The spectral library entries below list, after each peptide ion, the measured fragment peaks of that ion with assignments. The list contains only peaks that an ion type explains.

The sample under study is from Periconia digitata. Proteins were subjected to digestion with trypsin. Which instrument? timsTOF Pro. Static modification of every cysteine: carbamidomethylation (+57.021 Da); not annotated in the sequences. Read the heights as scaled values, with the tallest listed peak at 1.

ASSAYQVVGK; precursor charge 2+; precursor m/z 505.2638
pic 417.724 intensité 0.12 (y_8-NH3^2)
pic 450.191 intensité 0.08 (internal SAYQ)
pic 530.320 intensité 0.33 (y_5)
pic 693.386 intensité 1.00 (y_6)
pic 707.335 intensité 0.06 (b_7)
pic 764.426 intensité 0.35 (y_7)
pic 789.360 intensité 0.04 (b_8-NH3)
pic 833.447 intensité 0.05 (y_8-H2O)
pic 851.454 intensité 0.97 (y_8)
pic 920.488 intensité 0.04 (y_9-H2O)
pic 938.486 intensité 0.13 (y_9)
P(correct): 0.99

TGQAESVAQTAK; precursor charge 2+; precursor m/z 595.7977
pic 287.133 intensité 0.11 (b_3)
pic 358.167 intensité 0.08 (b_4)
pic 447.247 intensité 0.03 (y_4)
pic 470.178 intensité 0.03 (b_5-NH3)
pic 617.355 intensité 0.19 (y_6)
pic 704.386 intensité 0.43 (y_7)
pic 833.430 intensité 0.76 (y_8)
pic 886.464 intensité 0.07 (y_9-H2O)
pic 904.468 intensité 1.00 (y_9)
pic 973.464 intensité 0.04 (b_10)
pic 1015.498 intensité 0.04 (y_10-NH3)
pic 1032.526 intensité 0.38 (y_10)
P(correct): 0.99

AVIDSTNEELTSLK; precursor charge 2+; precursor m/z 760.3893
pic 328.186 intensité 0.05 (internal VID)
pic 448.275 intensité 0.30 (y_4)
pic 561.359 intensité 0.14 (y_5)
pic 609.796 intensité 0.08 (y_11-H2O^2)
pic 751.381 intensité 0.21 (precursor-H2O^2)
pic 933.492 intensité 0.19 (y_8)
pic 1034.534 intensité 0.36 (y_9)
pic 1121.576 intensité 0.06 (y_10)
pic 1236.595 intensité 0.54 (y_11)
pic 1349.666 intensité 0.68 (y_12)
pic 1519.780 intensité 1.00 (precursor)
P(correct): 0.99

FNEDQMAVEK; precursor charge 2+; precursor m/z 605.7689
pic 262.115 intensité 0.07 (b_2)
pic 276.152 intensité 0.04 (y_2)
pic 374.130 intensité 0.05 (b_3-NH3)
pic 375.218 intensité 0.10 (y_3)
pic 391.158 intensité 0.03 (b_3)
pic 446.257 intensité 0.14 (y_4)
pic 489.159 intensité 0.09 (b_4-NH3)
pic 506.185 intensité 0.10 (b_4)
pic 577.298 intensité 0.28 (y_5)
pic 617.218 intensité 0.11 (b_5-NH3)
pic 634.245 intensité 0.04 (b_5)
pic 688.337 intensité 0.09 (y_6-NH3)
pic 705.352 intensité 0.32 (y_6)
pic 765.281 intensité 0.05 (b_6)
pic 819.303 intensité 0.09 (b_7-NH3)
pic 820.379 intensité 0.68 (y_7)
pic 836.322 intensité 0.04 (b_7)
pic 931.415 intensité 0.07 (y_8-H2O)
pic 949.425 intensité 1.00 (y_8)
pic 1045.453 intensité 0.08 (y_9-H2O)
pic 1046.443 intensité 0.18 (y_9-NH3)
pic 1063.466 intensité 0.56 (y_9)
pic 1210.529 intensité 0.66 (precursor)
P(correct): 0.99

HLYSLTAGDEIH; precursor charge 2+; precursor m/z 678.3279
pic 251.145 intensité 0.02 (b_2)
pic 396.203 intensité 0.02 (b_3-H2O)
pic 398.206 intensité 0.01 (y_3)
pic 414.210 intensité 0.03 (b_3)
pic 501.245 intensité 0.01 (b_4)
pic 570.251 intensité 0.01 (y_5)
pic 614.325 intensité 0.03 (b_5)
pic 641.286 intensité 0.01 (y_6)
pic 669.826 intensité 0.02 (precursor-NH3^2)
pic 742.329 intensité 0.06 (y_7)
pic 855.419 intensité 0.04 (y_8)
pic 942.447 intensité 0.07 (y_9)
pic 958.456 intensité 0.02 (b_9)
pic 1087.499 intensité 0.08 (b_10)
pic 1105.506 intensité 0.17 (y_10)
pic 1200.586 intensité 0.01 (b_11)
pic 1218.597 intensité 0.04 (y_11)
pic 1355.645 intensité 1.00 (precursor)
P(correct): 0.99

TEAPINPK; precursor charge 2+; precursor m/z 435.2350
pic 325.182 intensité 0.03 (internal PIN)
pic 358.210 intensité 0.06 (y_3)
pic 396.220 intensité 0.04 (internal APIN)
pic 471.293 intensité 0.10 (y_4)
pic 568.340 intensité 0.74 (y_5)
pic 639.378 intensité 1.00 (y_6)
pic 768.418 intensité 0.24 (y_7)
P(correct): 0.99